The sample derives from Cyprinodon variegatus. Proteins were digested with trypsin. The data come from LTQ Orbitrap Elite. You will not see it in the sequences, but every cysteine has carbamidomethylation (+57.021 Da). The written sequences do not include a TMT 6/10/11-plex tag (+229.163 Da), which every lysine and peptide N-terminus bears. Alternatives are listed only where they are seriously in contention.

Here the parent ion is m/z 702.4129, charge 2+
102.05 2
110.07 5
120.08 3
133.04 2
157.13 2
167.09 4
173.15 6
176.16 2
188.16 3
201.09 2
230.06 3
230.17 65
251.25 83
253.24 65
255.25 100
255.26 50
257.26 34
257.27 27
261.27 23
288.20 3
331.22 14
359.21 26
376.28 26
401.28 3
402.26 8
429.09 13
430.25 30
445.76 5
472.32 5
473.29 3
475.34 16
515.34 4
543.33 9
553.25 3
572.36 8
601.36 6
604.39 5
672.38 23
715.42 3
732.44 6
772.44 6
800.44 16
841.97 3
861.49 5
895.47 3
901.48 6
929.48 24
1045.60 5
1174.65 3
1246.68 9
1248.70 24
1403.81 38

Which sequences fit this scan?
EALEQEVK
Reliability: secure

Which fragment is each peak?
imm E (102.05), cleaved tag (230.17), a(1) (331.22), b(1) (359.21), y(1) (376.28), a(2) (402.26), b(2) (430.25), y(2) (475.34), a(3) (515.34), b(3) (543.33), y(3) (604.39), b(4) (672.38), y(4)-NH3 (715.42), y(4) (732.44), a(5) (772.44), b(5) (800.44), y(5) (861.49), a(6) (901.48), b(6) (929.48), y(7) (1045.60), p (1403.81)

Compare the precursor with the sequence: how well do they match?
That is an error of +2.8 ppm, since the calculated m/z is 702.4109.

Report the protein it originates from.
Prefoldin subunit 4 (A0A3Q2E0Y7), residues 94 to 101.